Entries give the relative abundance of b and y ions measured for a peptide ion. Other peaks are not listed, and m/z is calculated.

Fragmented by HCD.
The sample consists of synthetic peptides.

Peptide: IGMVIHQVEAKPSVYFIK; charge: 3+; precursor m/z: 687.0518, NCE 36
picco 1545.842: 0.06 = y13
picco 1408.783: 0.09 = y12
picco 1280.725: 0.19 = y11
picco 1206.666: 0.03 = b11
picco 1181.656: 0.14 = y10
picco 1078.571: 0.16 = b10
picco 1052.614: 0.14 = y9
picco 1007.534: 0.18 = b9
picco 981.577: 0.12 = y8
picco 973.532: 0.11 = y17^2
picco 879.501: 0.12 = y15^2
picco 878.492: 0.16 = b8
picco 853.482: 1.00 = y7
picco 829.967: 0.16 = y14^2
picco 779.423: 0.24 = b7
picco 773.425: 0.34 = y13^2
picco 756.429: 0.24 = y6
picco 745.413: 0.02 = b14^2
picco 704.895: 0.05 = y12^2
picco 695.879: 0.05 = b13^2
picco 669.397: 0.11 = y5
picco 652.363: 0.08 = b12^2
picco 651.365: 0.17 = b6
picco 570.329: 0.26 = y4
picco 427.245: 0.16 = y7^2
picco 407.265: 0.29 = y3
picco 401.222: 0.23 = b4
picco 390.215: 0.03 = b7^2
picco 302.153: 0.40 = b3
picco 260.197: 0.28 = y2
picco 171.113: 0.26 = b2
picco 147.113: 0.46 = y1

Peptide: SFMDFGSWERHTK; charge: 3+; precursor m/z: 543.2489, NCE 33
picco 1262.591: 0.03 = y10
picco 1000.496: 0.18 = y8
picco 943.474: 0.11 = y7
picco 856.442: 0.12 = y6
picco 770.854: 0.04 = y12^2
picco 697.320: 1.00 = y11^2
picco 670.363: 0.09 = y5
picco 631.799: 0.52 = y10^2
picco 574.286: 0.57 = y9^2
picco 541.320: 0.10 = y4
picco 500.752: 0.09 = y8^2
picco 472.241: 0.05 = y7^2
picco 385.219: 0.03 = y3
picco 248.160: 0.13 = y2
picco 235.108: 0.40 = b2
picco 147.113: 0.29 = y1

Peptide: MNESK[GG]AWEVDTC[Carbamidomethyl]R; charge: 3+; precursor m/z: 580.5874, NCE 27
picco 1090.462: 0.13 = b8
picco 1036.452: 0.20 = y8
picco 965.415: 0.32 = y7
picco 961.420: 0.11 = b7
picco 804.857: 0.22 = y12^2
picco 779.335: 0.83 = y6
picco 775.340: 0.17 = b6
picco 747.836: 0.18 = y11^2
picco 704.303: 0.03 = b5
picco 683.314: 0.18 = y10^2
picco 650.293: 1.00 = y5
picco 639.798: 0.07 = y9^2
picco 551.224: 0.89 = y4
picco 545.735: 0.09 = b8^2
picco 483.211: 0.08 = y7^2
picco 481.213: 0.09 = b7^2
picco 462.165: 0.04 = b4
picco 436.197: 0.39 = y3
picco 375.133: 0.11 = b3
picco 335.150: 0.07 = y2
picco 325.650: 0.08 = y5^2
picco 276.116: 0.04 = y4^2
picco 246.091: 0.24 = b2
picco 175.119: 0.10 = y1

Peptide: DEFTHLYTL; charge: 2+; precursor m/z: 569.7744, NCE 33
picco 1007.447: 0.09 = b8
picco 906.399: 0.41 = b7
picco 894.472: 0.13 = y7
picco 747.404: 0.07 = y6
picco 743.336: 1.00 = b6
picco 646.356: 0.09 = y5
picco 630.252: 0.72 = b5
picco 493.193: 0.06 = b4
picco 392.145: 0.05 = b3
picco 245.077: 0.64 = b2
picco 233.150: 0.89 = y2
picco 132.102: 0.72 = y1

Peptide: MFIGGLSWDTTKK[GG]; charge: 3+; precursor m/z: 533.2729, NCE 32
picco 1206.611: 0.15 = y10
picco 1149.590: 0.09 = y9
picco 1092.568: 0.13 = y8
picco 979.484: 0.48 = y7
picco 892.439: 0.42 = b8
picco 733.886: 0.03 = y12^2
picco 706.373: 1.00 = y5
picco 660.351: 0.13 = y11^2
picco 619.327: 0.08 = b6
picco 603.809: 0.11 = y10^2
picco 591.346: 0.64 = y4
picco 575.299: 0.12 = y9^2
picco 546.788: 0.10 = y8^2
picco 506.243: 0.14 = b5
picco 490.298: 0.30 = y3
picco 449.222: 0.03 = b4
picco 446.730: 0.03 = y6^2
picco 392.200: 0.09 = b3
picco 389.251: 0.28 = y2
picco 279.116: 0.87 = b2
picco 261.156: 0.33 = y1

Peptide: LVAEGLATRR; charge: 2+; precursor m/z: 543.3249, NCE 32
picco 911.531: 0.28 = b9
picco 873.490: 0.71 = y8
picco 802.453: 0.22 = y7
picco 673.410: 0.34 = y6
picco 616.389: 0.09 = y5
picco 503.305: 0.22 = y4
picco 486.783: 0.62 = y9^2
picco 470.261: 0.05 = b5
picco 456.269: 0.05 = b9^2
picco 437.249: 1.00 = y8^2
picco 432.268: 0.07 = y3
picco 413.239: 0.05 = b4
picco 401.730: 0.15 = y7^2
picco 337.209: 0.91 = y6^2
picco 331.220: 0.05 = y2
picco 308.698: 0.05 = y5^2
picco 284.197: 0.28 = b3
picco 213.160: 0.90 = b2
picco 175.119: 0.99 = y1

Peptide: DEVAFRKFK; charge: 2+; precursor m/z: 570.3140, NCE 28
picco 993.515: 0.32 = b8
picco 895.551: 0.37 = y7
picco 846.447: 0.29 = b7
picco 796.483: 0.79 = y6
picco 725.446: 0.34 = y5
picco 718.352: 0.14 = b6
picco 578.377: 0.11 = y4
picco 512.801: 0.71 = y8^2
picco 497.261: 0.25 = b8^2
picco 448.279: 0.88 = y7^2
picco 415.182: 0.12 = b4
picco 398.745: 0.24 = y6^2
picco 344.145: 0.32 = b3
picco 294.181: 0.26 = y2
picco 245.077: 1.00 = b2
picco 147.113: 0.54 = y1

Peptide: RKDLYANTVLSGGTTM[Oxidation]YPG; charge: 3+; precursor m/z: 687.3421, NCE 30
picco 1261.690: 0.02 = b11
picco 1174.658: 0.04 = b10
picco 1061.574: 0.05 = b9
picco 962.505: 0.03 = b8
picco 944.467: 0.04 = b17^2
picco 862.935: 0.08 = b16^2
picco 861.458: 0.03 = b7
picco 789.418: 0.05 = b15^2
picco 747.415: 0.03 = b6
picco 738.894: 0.02 = b14^2
picco 688.370: 0.36 = b13^2
picco 676.378: 0.04 = b5
picco 659.859: 0.02 = b12^2
picco 631.349: 0.03 = b11^2
picco 587.833: 0.04 = b10^2
picco 531.291: 0.05 = b9^2
picco 481.756: 0.04 = b8^2
picco 400.230: 0.02 = b3
picco 336.155: 0.14 = y3
picco 173.092: 1.00 = y2

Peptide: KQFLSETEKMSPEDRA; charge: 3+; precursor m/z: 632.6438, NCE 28
picco 1163.536: 0.04 = y10
picco 1091.573: 0.04 = b9
picco 1062.488: 0.04 = y9
picco 963.478: 0.27 = b8
picco 933.446: 0.18 = y8
picco 903.938: 0.02 = b15^2
picco 884.415: 0.71 = y15^2
picco 834.436: 0.11 = b7
picco 825.888: 0.04 = b14^2
picco 820.385: 1.00 = y14^2
picco 805.351: 0.78 = y7
picco 768.374: 0.07 = b13^2
picco 746.851: 0.31 = y13^2
picco 733.388: 0.16 = b6
picco 690.309: 0.31 = y12^2
picco 674.310: 0.87 = y6
picco 655.326: 0.22 = b11^2
picco 646.793: 0.07 = y11^2
picco 611.810: 0.22 = b10^2
picco 604.345: 0.04 = b5
picco 587.278: 0.78 = y5
picco 582.272: 0.16 = y10^2
picco 546.290: 0.02 = b9^2
picco 531.748: 0.02 = y9^2
picco 517.313: 0.09 = b4
picco 490.226: 0.04 = y4
picco 467.227: 0.18 = y8^2
picco 404.229: 0.07 = b3
picco 403.179: 0.02 = y7^2
picco 361.183: 0.16 = y3
picco 337.659: 0.04 = y6^2
picco 294.143: 0.13 = y5^2
picco 257.161: 0.09 = b2
picco 246.156: 0.18 = y2